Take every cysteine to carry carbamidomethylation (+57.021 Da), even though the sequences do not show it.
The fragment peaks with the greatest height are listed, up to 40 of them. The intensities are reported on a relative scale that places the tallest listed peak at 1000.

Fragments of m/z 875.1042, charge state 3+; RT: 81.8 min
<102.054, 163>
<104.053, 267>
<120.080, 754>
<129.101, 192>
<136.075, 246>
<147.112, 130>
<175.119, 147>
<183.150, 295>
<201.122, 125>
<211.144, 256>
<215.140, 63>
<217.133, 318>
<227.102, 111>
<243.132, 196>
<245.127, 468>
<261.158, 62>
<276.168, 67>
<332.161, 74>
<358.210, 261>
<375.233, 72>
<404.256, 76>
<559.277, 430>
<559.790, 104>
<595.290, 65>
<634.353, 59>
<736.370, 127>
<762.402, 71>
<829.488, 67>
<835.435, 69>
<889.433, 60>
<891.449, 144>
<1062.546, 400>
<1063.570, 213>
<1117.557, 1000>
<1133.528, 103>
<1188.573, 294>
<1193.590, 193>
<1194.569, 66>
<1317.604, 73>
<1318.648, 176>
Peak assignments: 175.12 y_1+, 276.17 y_2+, 404.26 y_3+, 634.35 y_5+, 762.40 y_6+, 891.45 y_7+, 1117.56 y_9+, 559.28 y_9++, 1188.57 y_10+, 1317.60 y_11+, 1133.53 y_19++, 245.13 b_2+, 358.21 b_3+, 1062.55 b_9+, 1193.59 b_10+, 217.13 a_2+, 183.15 int. PI-CO, 201.12 int. SI, 211.14 int. PI, 215.14 int. LE-CO, 227.10 int. PE, 243.13 int. LE, 261.16 int. IF, 102.05 imm E, 104.05 imm M, 120.08 imm F
Peptide candidates:
1) FPIFSILEDMLEAPEEQTEKTR | 99%
Molecular formula: C117H183N27O39S | Bonds covered: 13 of 21 | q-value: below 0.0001 | Source protein: 17.7 kDa class II heat shock protein (HSP17.7, O81822) | Protein's organism: Arabidopsis thaliana | Order not fixed by the main ion series: F1-P2, F4-D9, P14-E15, T18-E19

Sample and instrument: Taxonomy: Arabidopsis thaliana. Sample details: strain: Col-0; material: seedling nuclei; time: 15-day-old seedlings; medium: MS medium with 1% sucrose; extract: nuclear protein extract. Protein cleavage by trypsin. Instrument for these spectra: Q Exactive Plus.